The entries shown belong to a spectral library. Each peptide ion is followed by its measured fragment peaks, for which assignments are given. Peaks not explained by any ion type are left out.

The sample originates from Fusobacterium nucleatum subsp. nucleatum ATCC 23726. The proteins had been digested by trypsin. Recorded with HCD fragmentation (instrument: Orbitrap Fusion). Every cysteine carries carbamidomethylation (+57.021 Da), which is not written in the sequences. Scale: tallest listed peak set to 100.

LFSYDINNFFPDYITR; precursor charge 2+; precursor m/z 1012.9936
175.12,24.68 = y1
187.14,7.31 = internal IT-28
197.13,12.84 = internal IT-18
201.12,24.71 = internal DI-28
213.09,10.46 = internal PD
215.14,15.21 = internal IT
223.11,12.55 = internal SY-28
228.13,10.22 = internal IN
229.12,16.39 = internal DI
233.17,45.26 = a2
235.11,13.77 = internal FS
251.10,10.16 = internal SY
259.14,8.00 = y2-17
261.16,30.66 = b2
276.17,11.96 = y2
279.10,10.13 = internal YD
330.18,18.02 = b3-18
348.19,14.89 = b3
366.13,32.01 = internal SYD
376.15,12.84 = internal PDY
389.25,10.33 = y3
513.20,12.08 = internal FSYD
552.32,66.31 = y4
608.27,7.14 = b5-18
626.28,10.66 = b5
764.40,100.00 = y6
911.46,55.86 = y7
1058.53,36.50 = y8
1172.58,24.16 = y9
1269.59,10.19 = y10-17
1286.62,55.08 = y10
1399.71,17.71 = y11
1514.73,16.89 = y12
Confidence in the match: 0.99